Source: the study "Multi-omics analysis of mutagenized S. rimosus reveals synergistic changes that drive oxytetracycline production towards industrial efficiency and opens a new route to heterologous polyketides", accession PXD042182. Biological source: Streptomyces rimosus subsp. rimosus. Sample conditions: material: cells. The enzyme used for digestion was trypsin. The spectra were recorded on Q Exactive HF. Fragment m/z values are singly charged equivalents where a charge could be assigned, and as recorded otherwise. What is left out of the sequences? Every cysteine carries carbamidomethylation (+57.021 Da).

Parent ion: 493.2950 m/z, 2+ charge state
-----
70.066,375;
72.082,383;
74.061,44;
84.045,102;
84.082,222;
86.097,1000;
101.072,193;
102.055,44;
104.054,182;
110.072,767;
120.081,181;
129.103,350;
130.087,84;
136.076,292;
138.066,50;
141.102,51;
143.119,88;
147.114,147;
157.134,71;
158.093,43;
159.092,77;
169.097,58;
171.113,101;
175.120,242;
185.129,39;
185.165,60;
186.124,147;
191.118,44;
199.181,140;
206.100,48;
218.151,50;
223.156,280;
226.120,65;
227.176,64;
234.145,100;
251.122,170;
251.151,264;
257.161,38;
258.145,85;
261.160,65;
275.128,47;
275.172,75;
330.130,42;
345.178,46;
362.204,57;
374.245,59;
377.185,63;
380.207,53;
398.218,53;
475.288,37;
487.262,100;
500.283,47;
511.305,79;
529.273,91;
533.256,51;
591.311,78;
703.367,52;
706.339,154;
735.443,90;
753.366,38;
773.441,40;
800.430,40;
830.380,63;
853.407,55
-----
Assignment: HLFLLQSK, 0.99
Modifications: none
Precursor error: -0.2 ppm
Matched intensity: 50%
Bond coverage: 6 of 7
From protein: Methionine--tRNA ligase (metG, A0ABY3Z3T8)
Residues whose order the peaks leave open: H1-L2
What each peak is:
-----
70.066,375 (unassigned);
72.082,383 (unassigned);
74.061,44 (unassigned);
84.045,102 (immonium Q-17);
84.082,222 (immonium K-17);
86.097,1000 (immonium L/I);
101.072,193 (immonium Q);
102.055,44 (unassigned);
104.054,182 (unassigned);
110.072,767 (immonium H);
120.081,181 (immonium F);
129.103,350 (y1-18);
130.087,84 (y1-17);
136.076,292 (unassigned);
138.066,50 (unassigned);
141.102,51 (unassigned);
143.119,88 (unassigned);
147.114,147 (y1);
157.134,71 (unassigned);
158.093,43 (unassigned);
159.092,77 (unassigned);
169.097,58 (unassigned);
171.113,101 (unassigned);
175.120,242 (unassigned);
185.129,39 (unassigned);
185.165,60 (unassigned);
186.124,147 (unassigned);
191.118,44 (unassigned);
199.181,140 (unassigned);
206.100,48 (unassigned);
218.151,50 (unassigned);
223.156,280 (a2);
226.120,65 (unassigned);
227.176,64 (unassigned);
234.145,100 (y2);
251.122,170 (unassigned);
251.151,264 (b2);
257.161,38 (unassigned);
258.145,85 (unassigned);
261.160,65 (unassigned);
275.128,47 (unassigned);
275.172,75 (unassigned);
330.130,42 (unassigned);
345.178,46 (y3-17);
362.204,57 (y3);
374.245,59 (int. LFL);
377.185,63 (unassigned);
380.207,53 (b3-18);
398.218,53 (b3);
475.288,37 (y4);
487.262,100 (unassigned);
500.283,47 (unassigned);
511.305,79 (b4);
529.273,91 (unassigned);
533.256,51 (unassigned);
591.311,78 (unassigned);
703.367,52 (unassigned);
706.339,154 (unassigned);
735.443,90 (y6);
753.366,38 (unassigned);
773.441,40 (unassigned);
800.430,40 (unassigned);
830.380,63 (unassigned);
853.407,55 (unassigned)
-----